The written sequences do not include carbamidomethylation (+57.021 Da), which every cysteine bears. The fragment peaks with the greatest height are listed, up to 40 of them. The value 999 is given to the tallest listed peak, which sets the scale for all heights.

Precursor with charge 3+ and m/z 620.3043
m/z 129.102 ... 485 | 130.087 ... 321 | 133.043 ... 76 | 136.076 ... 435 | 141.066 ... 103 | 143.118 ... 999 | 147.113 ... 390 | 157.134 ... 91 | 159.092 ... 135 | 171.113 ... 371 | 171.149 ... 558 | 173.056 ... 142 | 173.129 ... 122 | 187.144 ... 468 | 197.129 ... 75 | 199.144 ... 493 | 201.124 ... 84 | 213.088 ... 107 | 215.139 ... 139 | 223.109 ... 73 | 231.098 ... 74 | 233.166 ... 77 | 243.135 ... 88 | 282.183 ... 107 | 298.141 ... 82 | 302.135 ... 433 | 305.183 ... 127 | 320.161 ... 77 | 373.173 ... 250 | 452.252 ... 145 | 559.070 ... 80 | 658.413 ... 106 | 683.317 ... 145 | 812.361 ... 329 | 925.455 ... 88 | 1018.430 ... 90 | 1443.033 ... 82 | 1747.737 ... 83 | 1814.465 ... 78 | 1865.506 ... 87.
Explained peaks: 147.113 is y1 +K | 305.183 is y3 +GT | 452.252 is y4 +F | 683.317 is y6 +AC | 812.361 is y7 +E | 925.455 is y8 +L | 171.113 is b2 +AV | 373.173 is b4 +SD | 129.102 is y1-H2O | 130.087 is y1-NH3 | 143.118 is a2 | 302.135 is int(VSD) | 133.043 is immonium C(cam)
Putative IDs: {"AVSDVVDTFLEACFGTK": "near certain"}
Mods: only the fixed ones | Calculated mass: 1857.8819 Da | Explained intensity: 50% | Bonds covered: 8 of 16 | Observed mass: 1857.891 Da | Residues the ladder does not order: A1-V2, S3-D4, V5-F9, A12-C13, G15-T16

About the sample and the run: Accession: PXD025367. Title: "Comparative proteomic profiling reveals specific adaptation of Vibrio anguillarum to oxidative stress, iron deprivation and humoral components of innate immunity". The sample material stems from Vibrio anguillarum. Protease for the digest: trypsin. Peptides were fragmented with HCD and the spectra were recorded on Q Exactive.